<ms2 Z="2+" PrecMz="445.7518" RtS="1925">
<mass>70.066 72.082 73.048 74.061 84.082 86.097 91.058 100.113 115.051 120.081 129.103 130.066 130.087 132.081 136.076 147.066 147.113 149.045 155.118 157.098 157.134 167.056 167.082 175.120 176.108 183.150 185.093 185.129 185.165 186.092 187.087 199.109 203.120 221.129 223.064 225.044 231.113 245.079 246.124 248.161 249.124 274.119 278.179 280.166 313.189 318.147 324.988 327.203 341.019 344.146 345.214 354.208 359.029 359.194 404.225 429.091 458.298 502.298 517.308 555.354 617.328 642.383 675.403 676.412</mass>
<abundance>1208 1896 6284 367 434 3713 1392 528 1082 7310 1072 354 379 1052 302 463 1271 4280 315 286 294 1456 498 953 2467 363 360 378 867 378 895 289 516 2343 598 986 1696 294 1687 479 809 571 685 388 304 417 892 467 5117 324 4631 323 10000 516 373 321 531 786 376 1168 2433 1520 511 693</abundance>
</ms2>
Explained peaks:
y1: 147.11
y2: 248.16
y3: 345.21
y4: 458.30
y5: 555.35
y5²⁺: 278.18
y6: 642.38
b2: 249.12
y1-H2O: 129.10
y1-NH3: 130.09
y3-H2O: 327.20
b2-H2O: 231.11
b3-H2O: 318.15
a2: 221.13
Imm-P: 70.07
Imm-T: 74.06
Imm-K-NH3: 84.08
Imm-L/I: 86.10
Imm-F: 120.08
Rank 1: FTSPLPTK, probability 99%
Elemental formula: C42H67N9O12
Calculated monoisotopic mass: 889.4909 Da
Bonds covered: 6 of 7
Source protein: 60S ribosomal protein L33-A (FUG_LOCUS580553, A0A2H3FWA8)
Protein positions: 87-94
Species: Gibberella zeae
Measured neutral mass: 889.489 Da

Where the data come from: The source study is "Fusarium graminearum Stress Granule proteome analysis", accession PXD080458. This one is from Fusarium graminearum. Digest: trypsin. Measurements were performed with Q Exactive as the instrument.